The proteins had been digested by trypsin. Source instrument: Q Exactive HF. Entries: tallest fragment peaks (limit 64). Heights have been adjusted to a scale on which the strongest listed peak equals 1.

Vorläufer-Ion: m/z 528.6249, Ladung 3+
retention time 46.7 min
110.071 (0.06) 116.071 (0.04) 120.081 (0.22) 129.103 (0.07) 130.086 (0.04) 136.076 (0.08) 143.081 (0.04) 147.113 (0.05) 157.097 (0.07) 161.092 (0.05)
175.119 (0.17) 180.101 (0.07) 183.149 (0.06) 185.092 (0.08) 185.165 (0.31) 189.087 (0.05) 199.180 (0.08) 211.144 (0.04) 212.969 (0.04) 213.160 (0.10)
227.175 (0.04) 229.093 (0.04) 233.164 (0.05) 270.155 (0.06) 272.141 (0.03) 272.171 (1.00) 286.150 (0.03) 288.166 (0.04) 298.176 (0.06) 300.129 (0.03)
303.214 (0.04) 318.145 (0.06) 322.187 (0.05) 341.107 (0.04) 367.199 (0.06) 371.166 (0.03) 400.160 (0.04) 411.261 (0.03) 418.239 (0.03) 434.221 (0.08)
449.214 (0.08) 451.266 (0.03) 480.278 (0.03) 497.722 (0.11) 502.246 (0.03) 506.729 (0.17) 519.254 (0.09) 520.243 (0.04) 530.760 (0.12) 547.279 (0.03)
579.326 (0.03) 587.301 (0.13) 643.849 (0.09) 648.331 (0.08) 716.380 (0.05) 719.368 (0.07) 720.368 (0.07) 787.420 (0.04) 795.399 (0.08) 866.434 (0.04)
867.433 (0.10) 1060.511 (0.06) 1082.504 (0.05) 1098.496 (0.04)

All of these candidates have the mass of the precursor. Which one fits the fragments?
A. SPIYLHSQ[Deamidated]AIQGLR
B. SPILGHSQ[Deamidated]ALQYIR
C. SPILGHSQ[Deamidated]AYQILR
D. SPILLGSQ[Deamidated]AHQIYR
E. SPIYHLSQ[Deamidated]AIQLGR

D, peptide SPILLGSQ[Deamidated]AHQIYR.

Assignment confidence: 0.95
Ion assignments: 175.119 -> y1 | 587.301 -> y10^2 | 530.760 -> y9^2 | 643.849 -> y11^2 | 185.092 -> b2 | 136.076 -> immonium Y | 157.097 -> a2 | 298.176 -> b3 | 110.071 -> immonium H | 1060.511 -> y9 | 716.380 -> y5 | 787.420 -> y6 | 579.326 -> y4 | 451.266 -> y3 | 411.261 -> b4 | 502.246 -> y8^2